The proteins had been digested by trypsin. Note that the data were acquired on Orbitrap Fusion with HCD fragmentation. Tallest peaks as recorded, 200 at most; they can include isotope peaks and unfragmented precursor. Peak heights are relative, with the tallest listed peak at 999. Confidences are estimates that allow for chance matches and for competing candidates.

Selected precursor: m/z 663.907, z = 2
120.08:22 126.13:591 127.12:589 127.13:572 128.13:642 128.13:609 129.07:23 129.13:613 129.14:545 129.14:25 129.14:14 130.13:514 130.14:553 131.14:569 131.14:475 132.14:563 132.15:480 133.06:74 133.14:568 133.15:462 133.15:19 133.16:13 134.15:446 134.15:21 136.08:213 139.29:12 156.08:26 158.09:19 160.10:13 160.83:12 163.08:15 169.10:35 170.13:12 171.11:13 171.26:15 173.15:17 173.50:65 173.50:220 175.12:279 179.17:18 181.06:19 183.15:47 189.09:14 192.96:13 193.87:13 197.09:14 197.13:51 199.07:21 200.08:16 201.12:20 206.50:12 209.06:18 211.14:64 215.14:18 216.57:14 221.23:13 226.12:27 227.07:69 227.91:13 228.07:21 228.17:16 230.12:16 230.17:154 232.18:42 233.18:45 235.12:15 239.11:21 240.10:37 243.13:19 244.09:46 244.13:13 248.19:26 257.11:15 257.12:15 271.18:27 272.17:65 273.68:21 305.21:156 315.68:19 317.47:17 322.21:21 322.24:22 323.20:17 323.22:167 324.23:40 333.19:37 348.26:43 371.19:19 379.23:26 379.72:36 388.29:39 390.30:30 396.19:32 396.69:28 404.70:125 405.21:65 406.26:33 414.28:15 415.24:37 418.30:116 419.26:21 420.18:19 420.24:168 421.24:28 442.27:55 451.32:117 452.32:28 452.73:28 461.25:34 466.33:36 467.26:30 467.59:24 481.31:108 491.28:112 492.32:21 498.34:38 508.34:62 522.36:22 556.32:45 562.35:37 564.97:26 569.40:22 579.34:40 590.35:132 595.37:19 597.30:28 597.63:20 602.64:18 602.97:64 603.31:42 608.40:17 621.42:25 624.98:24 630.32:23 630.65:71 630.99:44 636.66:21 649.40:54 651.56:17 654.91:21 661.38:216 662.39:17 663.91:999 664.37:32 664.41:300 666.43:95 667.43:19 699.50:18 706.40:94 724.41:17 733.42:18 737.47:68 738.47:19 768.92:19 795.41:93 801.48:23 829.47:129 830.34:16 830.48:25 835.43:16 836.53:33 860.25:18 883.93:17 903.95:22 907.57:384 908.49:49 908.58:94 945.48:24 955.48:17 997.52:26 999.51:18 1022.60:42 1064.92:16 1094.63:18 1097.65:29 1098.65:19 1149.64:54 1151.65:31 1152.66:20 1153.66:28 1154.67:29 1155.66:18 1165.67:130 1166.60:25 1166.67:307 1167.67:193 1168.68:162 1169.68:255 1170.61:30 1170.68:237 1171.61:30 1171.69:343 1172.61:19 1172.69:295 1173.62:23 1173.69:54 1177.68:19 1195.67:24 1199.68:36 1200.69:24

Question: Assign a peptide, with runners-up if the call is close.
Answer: [TMTpro]-DAVAPAPLLR, very strong

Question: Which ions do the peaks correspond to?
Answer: 175.12 = y1 | 498.34 = y4 | 666.43 = y6 | 737.47 = y7 | 836.53 = y8 | 907.57 = y9 | 420.24 = b1 | 491.28 = b2 | 590.35 = b3 | 661.38 = b4 | 829.47 = b6 | 158.09 = y1-NH3 | 271.18 = y2-NH3 | 481.31 = y4-NH3 | 649.40 = y6-NH3 | 562.35 = a3 | 801.48 = a6 | 654.91 = precursor-H2O^2 | 663.91 = precursor^2 | 324.23 = int(PLL) | 379.23 = int(PAPL) | 492.32 = int(PAPLL) | 305.21 = tag ion | 126.13 = reporter | 127.12 = reporter | 127.13 = reporter | 128.13 = reporter | 128.13 = reporter | 129.13 = reporter | 129.14 = reporter | 129.14 = reporter | 129.14 = reporter | 130.13 = reporter | 130.14 = reporter | 131.14 = reporter | 131.14 = reporter | 132.14 = reporter | 132.15 = reporter | 133.14 = reporter | 133.15 = reporter | 133.15 = reporter | 133.16 = reporter | 134.15 = reporter | 134.15 = reporter | 421.24 = b1 13C | 662.39 = b4 13C | 664.41 = precursor^2 13C | 667.43 = y6 13C | 738.47 = y7 13C | 830.48 = b6 13C | 908.58 = y9 13C